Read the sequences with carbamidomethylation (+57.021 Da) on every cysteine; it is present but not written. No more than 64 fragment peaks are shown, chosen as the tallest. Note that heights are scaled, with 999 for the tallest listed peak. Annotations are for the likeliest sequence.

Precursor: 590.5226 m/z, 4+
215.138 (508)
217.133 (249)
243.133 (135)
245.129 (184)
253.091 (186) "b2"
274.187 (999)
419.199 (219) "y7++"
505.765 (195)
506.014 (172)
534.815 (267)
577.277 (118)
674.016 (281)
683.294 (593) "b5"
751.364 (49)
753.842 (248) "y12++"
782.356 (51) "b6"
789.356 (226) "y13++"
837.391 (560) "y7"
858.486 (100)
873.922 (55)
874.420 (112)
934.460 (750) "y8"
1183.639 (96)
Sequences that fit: {"DHPWFVACQFHPEFTSTPR": "90%"}
Modified residues: only the fixed ones
Molecular formula: C109H147N29O29S
Mass error: -1.2 ppm
Backbone bonds with an ion: 6 of 18
Observed mass: 2358.061 Da

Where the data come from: The sample originates from Pseudomonas putida KT2440. Sample details: strain: PaW85 (KT2440 isogenic); material: whole cells; genotype: rluA deletion; medium: M9 glucose + casamino acids; time: mid-log phase. Proteins were digested with trypsin. MS/MS acquired on LTQ Orbitrap XL.